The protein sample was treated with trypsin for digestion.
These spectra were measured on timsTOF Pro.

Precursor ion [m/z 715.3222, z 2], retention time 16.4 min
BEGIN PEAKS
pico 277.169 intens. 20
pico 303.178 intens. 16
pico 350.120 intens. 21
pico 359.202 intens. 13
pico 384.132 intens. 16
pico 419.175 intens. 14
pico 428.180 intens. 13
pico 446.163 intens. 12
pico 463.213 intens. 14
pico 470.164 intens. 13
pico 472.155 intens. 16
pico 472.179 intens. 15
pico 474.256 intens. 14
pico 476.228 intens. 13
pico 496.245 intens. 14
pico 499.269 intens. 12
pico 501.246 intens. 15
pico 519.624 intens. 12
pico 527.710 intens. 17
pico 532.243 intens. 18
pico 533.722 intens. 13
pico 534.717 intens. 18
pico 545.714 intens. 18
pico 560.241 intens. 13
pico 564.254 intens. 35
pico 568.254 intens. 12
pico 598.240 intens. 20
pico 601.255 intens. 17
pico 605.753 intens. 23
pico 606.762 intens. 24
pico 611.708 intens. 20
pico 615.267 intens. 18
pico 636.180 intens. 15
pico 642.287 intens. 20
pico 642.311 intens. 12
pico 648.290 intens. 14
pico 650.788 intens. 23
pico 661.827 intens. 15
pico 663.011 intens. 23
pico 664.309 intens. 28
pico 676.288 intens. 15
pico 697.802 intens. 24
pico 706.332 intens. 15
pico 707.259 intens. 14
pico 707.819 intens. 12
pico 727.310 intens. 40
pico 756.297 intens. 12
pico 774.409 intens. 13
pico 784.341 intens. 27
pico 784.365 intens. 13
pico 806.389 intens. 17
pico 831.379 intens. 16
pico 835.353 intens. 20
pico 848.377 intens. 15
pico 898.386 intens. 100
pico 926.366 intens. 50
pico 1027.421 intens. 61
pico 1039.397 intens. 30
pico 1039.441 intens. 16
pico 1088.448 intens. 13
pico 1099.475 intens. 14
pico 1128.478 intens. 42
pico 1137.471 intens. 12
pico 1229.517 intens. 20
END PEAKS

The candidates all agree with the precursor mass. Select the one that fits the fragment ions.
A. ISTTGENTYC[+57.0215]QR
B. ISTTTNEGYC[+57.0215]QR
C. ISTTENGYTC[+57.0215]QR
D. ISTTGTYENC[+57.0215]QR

C: ISTTENGYTC[+57.0215]QR. Looking at matched b and y ions, we get 7 for A, 7 for B, 10 for C and 6 for D.

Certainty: 0.99
Explained peaks:
y(2) 303.178
int(STTE) 419.175
y(3) 463.213
y(4) 564.254
y(10)-NH3^2+ 606.762
y(10)^2+ 615.267
y(5) 727.310
y(6) 784.341
b(8)-H2O 848.377
y(7) 898.386
y(8) 1027.421
y(9) 1128.478
y(10) 1229.517